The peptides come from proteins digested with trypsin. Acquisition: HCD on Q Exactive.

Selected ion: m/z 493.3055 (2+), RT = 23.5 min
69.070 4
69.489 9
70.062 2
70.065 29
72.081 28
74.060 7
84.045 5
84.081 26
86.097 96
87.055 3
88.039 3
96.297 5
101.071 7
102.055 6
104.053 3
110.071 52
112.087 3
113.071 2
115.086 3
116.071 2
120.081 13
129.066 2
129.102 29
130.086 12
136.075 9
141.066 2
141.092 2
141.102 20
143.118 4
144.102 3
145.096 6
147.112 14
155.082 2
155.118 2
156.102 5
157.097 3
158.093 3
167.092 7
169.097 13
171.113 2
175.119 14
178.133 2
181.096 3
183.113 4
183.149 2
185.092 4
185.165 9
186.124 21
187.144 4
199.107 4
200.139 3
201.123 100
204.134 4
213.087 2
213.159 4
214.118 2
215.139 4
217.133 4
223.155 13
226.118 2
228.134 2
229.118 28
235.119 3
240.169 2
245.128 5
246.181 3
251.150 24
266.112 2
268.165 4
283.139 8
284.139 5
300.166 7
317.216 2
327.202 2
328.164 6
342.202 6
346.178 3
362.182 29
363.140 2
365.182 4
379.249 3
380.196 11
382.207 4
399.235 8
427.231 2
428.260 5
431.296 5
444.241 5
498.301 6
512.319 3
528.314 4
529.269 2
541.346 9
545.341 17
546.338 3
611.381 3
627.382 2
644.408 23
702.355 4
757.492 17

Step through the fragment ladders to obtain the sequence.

Precursor m/z 493.3055, charge 2+, neutral mass 984.596 Da.

y ladder, read from the C-terminal end, beginning with water plus a proton (19.018):
y1 147.112: +128.094 = K
y2 246.181: +99.069 = V
y3 431.296: +185.115 = K(+57.02)
y4 545.341: +114.045 = N
y5 644.408: +99.067 = V
y6 757.492: +113.084 = L/I
The last y ion falls 228.11 short of MH+, which corresponds to possibly D + L/I, or E + V, or M + P (order not shown)

b series, read from the N-terminus, beginning at a proton (1.007):
b2 229.118: +228.111 = possibly D + L/I, or E + V, or M + P (order not shown)
b3 342.202: +113.084 = L/I

These singly charged ions give only part of the sequence: [228.111 Da]LVNK(cam)VK. L stands for leucine or isoleucine, which have the same mass.

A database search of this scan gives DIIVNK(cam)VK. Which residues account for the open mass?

228.111 = DI (calculated 228.111)
Its calculated mass is 984.597 Da, and the precursor gives 984.596.

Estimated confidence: probable
Fragment annotation:
- y1+ +K, 147.11
- y2+ +V, 246.18
- y3+ +K(cam), 431.30
- y4+ +N, 545.34
- y5+ +V, 644.41
- y6+ +I, 757.49
- y6++, 379.25
- b2+ +DI, 229.12
- b3+ +I, 342.20
- y1-H2O+, 129.10
- y1-NH3+, 130.09
- y4-NH3+, 528.31
- y5-NH3+, 627.38
- a1+, 88.04
- a2+, 201.12
- int(IVN), 327.20
- int(VNK(cam)), 399.24
- int(VNK(cam)V), 498.30
- int(IVNK(cam)), 512.32
- V immonium, 72.08
- K-NH3 immonium, 84.08
- L/I immonium, 86.10
- N immonium, 87.06